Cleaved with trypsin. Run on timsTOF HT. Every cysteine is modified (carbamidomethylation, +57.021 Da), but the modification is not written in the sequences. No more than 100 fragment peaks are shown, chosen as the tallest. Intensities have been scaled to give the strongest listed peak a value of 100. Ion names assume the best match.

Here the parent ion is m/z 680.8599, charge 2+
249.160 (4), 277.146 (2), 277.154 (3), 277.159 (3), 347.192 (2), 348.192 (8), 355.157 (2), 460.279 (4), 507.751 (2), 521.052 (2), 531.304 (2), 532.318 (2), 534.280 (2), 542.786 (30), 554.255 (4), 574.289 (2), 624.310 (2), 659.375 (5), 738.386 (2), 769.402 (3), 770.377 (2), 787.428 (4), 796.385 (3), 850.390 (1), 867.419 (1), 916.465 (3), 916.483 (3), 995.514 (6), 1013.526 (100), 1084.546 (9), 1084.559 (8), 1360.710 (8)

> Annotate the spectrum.
347.192 is y3 | 460.279 is y4 | 531.304 is y5 | 659.375 is y6 | 787.428 is y7 | 916.465 is y8 | 1013.526 is y9 | 1084.559 is y10 | 542.786 is y10^2+ | 624.310 is y11^2+ | 277.154 is b2 | 348.192 is b3 | 574.289 is b5 | 995.514 is y9-H2O | 534.280 is y10-NH3^2+ | 249.160 is a2 | 1360.710 is precursor | 554.255 is PEQQA internal

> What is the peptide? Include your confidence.
LYAPEQQALEAK
P(correct): 0.99
Alternative assignments: none

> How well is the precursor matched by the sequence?
That is an error of +1.3 ppm, since the calculated m/z is 680.8590.

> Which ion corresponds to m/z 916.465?
Peak at m/z 916.465, assigned y8: the last 8 residues (EQQALEAK), charge 1+.

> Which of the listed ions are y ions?
y3, y4, y5, y6, y7, y8, y9, y10 and y11.

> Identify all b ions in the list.
b2, b3 and b5.